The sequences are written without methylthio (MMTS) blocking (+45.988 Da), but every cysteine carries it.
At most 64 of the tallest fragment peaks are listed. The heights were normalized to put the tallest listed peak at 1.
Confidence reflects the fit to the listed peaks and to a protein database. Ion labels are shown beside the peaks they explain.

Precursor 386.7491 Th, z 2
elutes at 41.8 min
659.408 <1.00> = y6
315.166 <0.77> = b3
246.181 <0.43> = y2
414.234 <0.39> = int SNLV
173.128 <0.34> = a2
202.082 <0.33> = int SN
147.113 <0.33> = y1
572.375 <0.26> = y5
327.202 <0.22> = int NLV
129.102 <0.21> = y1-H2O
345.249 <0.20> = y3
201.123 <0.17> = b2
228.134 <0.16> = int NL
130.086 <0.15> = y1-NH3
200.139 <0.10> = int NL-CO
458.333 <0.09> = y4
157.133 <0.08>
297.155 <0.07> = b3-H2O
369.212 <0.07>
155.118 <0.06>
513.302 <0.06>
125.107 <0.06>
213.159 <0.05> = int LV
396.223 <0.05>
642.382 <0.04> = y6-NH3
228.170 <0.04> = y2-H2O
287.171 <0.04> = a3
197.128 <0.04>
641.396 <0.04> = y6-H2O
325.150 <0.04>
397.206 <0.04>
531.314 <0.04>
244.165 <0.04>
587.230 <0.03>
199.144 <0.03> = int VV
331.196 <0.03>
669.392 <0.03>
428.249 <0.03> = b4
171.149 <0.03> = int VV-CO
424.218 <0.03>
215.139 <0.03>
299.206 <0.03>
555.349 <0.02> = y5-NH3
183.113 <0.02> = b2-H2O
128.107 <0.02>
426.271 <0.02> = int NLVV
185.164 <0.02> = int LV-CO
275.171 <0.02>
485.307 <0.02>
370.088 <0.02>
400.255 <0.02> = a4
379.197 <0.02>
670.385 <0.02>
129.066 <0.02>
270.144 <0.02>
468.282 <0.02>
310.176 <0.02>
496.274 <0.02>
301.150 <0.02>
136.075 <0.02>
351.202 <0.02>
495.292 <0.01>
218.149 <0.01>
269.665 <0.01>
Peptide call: LSNLVVK (firm)
Molecular formula: C35H65N9O10 | Error: -2.3 ppm | Backbone bonds with an ion: 6 of 6

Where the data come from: Organism: Marchantia polymorpha. Proteins were cut into peptides with trypsin. Instrument and fragmentation method: Orbitrap Exploris 480, HCD.